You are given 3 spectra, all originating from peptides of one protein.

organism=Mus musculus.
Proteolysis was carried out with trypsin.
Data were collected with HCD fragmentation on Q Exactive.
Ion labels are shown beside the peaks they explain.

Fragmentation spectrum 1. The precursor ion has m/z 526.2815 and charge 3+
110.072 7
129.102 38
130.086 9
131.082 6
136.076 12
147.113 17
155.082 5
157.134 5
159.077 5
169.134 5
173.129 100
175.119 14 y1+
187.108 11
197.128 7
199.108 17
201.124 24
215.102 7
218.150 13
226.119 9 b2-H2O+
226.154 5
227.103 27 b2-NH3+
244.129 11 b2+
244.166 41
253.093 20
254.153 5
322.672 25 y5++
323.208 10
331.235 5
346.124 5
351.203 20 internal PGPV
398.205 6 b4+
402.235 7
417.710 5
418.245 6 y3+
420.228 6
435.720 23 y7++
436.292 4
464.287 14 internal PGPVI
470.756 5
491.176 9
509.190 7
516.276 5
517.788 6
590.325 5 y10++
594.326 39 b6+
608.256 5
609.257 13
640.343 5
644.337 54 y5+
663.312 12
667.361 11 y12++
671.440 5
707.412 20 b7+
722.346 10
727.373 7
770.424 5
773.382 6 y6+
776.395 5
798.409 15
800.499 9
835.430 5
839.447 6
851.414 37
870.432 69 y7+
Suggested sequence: KDPGPVIPEPEKDR (prob. 99%)

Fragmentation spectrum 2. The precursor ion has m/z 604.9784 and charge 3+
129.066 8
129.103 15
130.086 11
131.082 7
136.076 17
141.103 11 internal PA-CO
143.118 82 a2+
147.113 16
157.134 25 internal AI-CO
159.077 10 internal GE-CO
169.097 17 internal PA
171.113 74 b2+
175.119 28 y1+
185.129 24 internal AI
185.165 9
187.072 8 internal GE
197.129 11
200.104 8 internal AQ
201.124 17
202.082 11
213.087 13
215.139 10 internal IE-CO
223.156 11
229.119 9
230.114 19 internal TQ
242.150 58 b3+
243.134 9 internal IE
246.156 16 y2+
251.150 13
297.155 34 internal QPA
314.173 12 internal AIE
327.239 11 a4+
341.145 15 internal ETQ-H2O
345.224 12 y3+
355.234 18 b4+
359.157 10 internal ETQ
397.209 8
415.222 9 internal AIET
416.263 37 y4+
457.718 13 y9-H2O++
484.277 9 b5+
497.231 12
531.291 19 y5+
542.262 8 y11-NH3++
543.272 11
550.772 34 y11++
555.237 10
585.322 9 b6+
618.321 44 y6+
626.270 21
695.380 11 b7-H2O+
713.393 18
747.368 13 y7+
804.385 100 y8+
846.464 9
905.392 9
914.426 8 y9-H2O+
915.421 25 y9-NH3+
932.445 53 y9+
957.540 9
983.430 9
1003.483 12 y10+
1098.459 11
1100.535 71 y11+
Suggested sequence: AVAIETQPAQGESDAVAR (prob. 99%)

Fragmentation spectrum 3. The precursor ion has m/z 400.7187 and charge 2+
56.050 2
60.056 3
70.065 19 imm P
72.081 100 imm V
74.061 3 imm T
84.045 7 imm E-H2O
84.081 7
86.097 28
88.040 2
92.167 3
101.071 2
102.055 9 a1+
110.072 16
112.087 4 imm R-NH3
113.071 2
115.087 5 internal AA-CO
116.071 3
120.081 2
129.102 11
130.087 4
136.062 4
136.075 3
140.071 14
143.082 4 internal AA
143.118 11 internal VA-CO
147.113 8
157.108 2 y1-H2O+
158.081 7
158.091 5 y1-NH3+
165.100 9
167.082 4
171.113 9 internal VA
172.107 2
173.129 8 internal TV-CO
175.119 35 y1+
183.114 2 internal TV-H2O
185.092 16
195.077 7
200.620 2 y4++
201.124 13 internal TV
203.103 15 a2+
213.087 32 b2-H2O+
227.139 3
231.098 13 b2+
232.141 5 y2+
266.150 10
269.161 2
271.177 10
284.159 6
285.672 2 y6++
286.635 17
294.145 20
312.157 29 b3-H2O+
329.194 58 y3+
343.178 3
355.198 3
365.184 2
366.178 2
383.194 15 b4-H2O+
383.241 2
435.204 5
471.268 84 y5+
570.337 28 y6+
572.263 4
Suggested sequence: ETVAAPGR (prob. 99%)

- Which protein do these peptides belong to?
  Microtubule-associated protein 6 (Map6, Q7TSJ2).

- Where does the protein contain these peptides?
  AVAIETQPAQGESDAVAR (60-77), ETVAAPGR (90-97), KDPGPVIPEPEKDR (717-730).

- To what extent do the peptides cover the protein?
  In residues: 40 of 906, or 4%.